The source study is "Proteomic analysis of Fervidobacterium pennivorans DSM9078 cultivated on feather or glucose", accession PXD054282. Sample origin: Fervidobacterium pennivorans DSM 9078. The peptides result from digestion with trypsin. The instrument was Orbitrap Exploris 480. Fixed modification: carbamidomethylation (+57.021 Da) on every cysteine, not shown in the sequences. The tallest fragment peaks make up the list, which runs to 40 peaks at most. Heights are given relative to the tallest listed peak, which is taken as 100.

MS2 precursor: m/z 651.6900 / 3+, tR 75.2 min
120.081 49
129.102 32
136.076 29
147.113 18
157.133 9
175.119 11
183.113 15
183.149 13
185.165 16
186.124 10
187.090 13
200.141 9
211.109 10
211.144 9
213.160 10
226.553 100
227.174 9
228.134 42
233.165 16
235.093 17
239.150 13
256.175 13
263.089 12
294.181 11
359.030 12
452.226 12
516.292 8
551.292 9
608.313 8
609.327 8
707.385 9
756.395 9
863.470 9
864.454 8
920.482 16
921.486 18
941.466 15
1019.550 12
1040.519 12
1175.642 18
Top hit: LNVGSAHVGVVGNVENIFK
Est. probability: 90%
Also possible: none
Formula: C87H141N25O26
Theoretical neutral mass: 1952.0480 Da
Error: +0.1 ppm
Explained intensity: 35%
Bond coverage: 6 of 18
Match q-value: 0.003
Species: Fervidobacterium pennivorans
Neutral mass: 1952.048 Da
Stretches of unproven order: L1-N2, V3-V8, G9-V10, G12-I17
Matched peaks:
imm. F: 120.081
y1-H2O: 129.102
y1: 147.113
a2: 200.141
b2-NH3: 211.109
b2: 228.134
y2: 294.181
y8: 920.482
y8 isotope: 921.486
y9: 1019.550
y11: 1175.642